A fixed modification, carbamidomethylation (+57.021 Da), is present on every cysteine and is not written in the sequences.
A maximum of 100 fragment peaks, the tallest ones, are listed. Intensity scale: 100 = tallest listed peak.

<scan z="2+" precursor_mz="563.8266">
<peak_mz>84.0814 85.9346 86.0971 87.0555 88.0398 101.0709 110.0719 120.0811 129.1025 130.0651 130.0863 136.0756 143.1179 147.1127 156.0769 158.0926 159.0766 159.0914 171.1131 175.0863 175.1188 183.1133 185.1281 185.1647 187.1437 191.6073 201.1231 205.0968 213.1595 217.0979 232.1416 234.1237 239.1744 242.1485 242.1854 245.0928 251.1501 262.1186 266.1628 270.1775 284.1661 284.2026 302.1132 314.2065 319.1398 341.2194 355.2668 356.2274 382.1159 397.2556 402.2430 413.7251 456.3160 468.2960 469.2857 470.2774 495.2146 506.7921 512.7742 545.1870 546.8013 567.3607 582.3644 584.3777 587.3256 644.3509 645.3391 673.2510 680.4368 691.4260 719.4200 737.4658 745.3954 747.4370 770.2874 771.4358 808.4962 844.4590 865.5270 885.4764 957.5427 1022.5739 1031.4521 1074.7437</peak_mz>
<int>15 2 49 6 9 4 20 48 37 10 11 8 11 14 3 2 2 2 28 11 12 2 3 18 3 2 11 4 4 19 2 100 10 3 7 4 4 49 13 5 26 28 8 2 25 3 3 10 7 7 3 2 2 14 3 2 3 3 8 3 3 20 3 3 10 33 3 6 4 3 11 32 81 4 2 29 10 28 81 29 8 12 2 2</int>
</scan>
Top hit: NFGAGIVALHK (90%)
Explained intensity: 56% | Cleavages seen: 8 of 10 | Taxon: Sordaria macrospora
Ion assignments: imm K-NH3 84.0814, imm L/I 86.0971, a1 87.0555, imm H 110.0719, imm F 120.0811, y1-H2O 129.1025, y1-NH3 130.0863, internal-GI-CO 143.1179, y1 147.1127, internal-GI 171.1131, internal-AL 185.1281, internal-IV-CO 185.1647, internal-FG 205.0968, internal-IV 213.1595, a2 234.1237, internal-AGI 242.1485, b2-NH3 245.0928, internal-LH 251.1501, b2 262.1186, y2-H2O 266.1628, b3-NH3 302.1132, b3 319.1398, internal-AGIV 341.2194, y3 397.2556, y4 468.2960, y5 567.3607, y6 680.4368, y7 737.4658, y8 808.4962, y9 865.5270

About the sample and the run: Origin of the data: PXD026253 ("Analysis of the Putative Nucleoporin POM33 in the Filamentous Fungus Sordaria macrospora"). Derived from Sordaria macrospora. Sample conditions: material: mycelium; medium: biomalt maize medium (BMM), liquid; time: 3 days growth; extract: anti-TagRFP-T pulldown, in-gel tryptic digest. Proteins were cut into peptides with trypsin. Which instrument? Q Exactive HF. Fragments with a clear isotope pattern were recalculated as singly charged ions.